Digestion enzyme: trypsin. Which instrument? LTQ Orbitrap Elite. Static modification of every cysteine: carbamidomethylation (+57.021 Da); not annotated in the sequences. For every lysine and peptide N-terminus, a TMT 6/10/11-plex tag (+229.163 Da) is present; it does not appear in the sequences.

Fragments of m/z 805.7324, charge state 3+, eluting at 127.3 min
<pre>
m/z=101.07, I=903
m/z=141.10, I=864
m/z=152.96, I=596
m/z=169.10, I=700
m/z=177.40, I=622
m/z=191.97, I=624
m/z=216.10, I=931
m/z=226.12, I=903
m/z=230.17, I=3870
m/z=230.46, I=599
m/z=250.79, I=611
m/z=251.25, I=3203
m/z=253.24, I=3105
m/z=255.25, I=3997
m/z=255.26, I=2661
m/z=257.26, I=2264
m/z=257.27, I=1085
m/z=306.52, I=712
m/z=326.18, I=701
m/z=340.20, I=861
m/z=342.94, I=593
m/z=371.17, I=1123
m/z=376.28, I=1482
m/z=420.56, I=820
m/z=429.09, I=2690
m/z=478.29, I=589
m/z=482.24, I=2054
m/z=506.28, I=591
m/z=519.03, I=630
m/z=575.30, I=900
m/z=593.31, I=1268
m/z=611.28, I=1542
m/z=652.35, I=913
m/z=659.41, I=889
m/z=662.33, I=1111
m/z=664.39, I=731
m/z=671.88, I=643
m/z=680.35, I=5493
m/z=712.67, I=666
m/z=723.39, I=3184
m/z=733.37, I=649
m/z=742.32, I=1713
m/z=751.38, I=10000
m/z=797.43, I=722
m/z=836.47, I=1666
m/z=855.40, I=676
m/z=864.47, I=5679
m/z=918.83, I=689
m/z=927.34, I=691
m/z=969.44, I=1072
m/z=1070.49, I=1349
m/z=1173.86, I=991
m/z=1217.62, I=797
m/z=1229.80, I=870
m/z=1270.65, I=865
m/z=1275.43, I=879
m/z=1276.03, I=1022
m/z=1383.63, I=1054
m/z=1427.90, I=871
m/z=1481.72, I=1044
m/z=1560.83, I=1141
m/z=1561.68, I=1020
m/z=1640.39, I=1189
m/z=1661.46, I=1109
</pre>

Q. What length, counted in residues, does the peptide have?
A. Residues: 20.

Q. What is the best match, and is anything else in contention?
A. FESSALPAGQQTNLMEYGSR - 99%

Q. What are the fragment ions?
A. y_4 at 482.24, y_5 at 611.28, y_6 at 742.32, y_7 at 855.40, y_8 at 969.44, y_9 at 1070.49, y_12 at 1383.63, b_2 at 506.28, b_3 at 593.31, b_4 at 680.35, b_5 at 751.38, b_6 at 864.47, b_10 at 1217.62, b_3-H2O at 575.30, b_4-H2O at 662.33, b_5-H2O at 733.37, a_2 at 478.29, a_4 at 652.35, a_5 at 723.39, a_6 at 836.47, int. PAG at 226.12, immonium Q at 101.07, cleaved tag at 230.17

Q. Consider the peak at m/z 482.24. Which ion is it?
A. The ion at m/z 482.24 is y_4, corresponding to the last 4 residues (YGSR), charge 1+.

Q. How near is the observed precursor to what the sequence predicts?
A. Error +0.6 ppm vs. calculated m/z 805.7319.

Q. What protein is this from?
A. Heat shock protein 75 kDa, mitochondrial (A0A3Q2FGD8), residues 432 to 451.